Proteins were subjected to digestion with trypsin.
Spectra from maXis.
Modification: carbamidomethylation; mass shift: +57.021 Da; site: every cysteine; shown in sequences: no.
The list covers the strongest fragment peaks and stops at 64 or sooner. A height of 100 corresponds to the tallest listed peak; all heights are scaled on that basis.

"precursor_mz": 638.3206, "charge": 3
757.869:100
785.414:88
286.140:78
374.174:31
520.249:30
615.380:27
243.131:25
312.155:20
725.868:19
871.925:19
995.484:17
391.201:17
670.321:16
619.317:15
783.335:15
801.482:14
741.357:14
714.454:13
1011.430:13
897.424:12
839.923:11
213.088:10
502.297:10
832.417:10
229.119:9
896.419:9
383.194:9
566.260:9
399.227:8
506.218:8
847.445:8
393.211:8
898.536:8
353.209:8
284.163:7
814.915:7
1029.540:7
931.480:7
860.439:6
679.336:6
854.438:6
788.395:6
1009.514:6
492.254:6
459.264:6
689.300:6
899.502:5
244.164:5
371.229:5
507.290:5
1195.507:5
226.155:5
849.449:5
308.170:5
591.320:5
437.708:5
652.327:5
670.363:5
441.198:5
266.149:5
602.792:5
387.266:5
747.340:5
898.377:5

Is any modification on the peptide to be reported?
Yes, modified as follows: oxidation on M15.

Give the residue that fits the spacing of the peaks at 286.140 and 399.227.
A difference of 113.087 is observed; it matches leucine or isoleucine (L/I), residue mass 113.084.

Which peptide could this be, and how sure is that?
#1 GIDIPDVAHVINYDM[+15.9949]PK (99%)

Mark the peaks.
mz,ion
244.164,y2 +PK
391.201,y3 +M[+15.9949]
783.335,y6 +NYD
896.419,y7 +I
995.484,y8 +V
757.869,y13²⁺
871.925,y15²⁺ +DI
619.317,y16³⁺ +I
286.140,b3 +GID
399.227,b4 +I
226.155,y2-H2O
374.174,y3-NH3
832.417,y7-CH4SO
725.868,y13-CH4SO²⁺
839.923,y15-CH4SO²⁺
371.229,a4
308.170,int(VAH)
312.155,int(PDV)
383.194,int(PDVA)
441.198,int(DIPD)
520.249,int(PDVAH)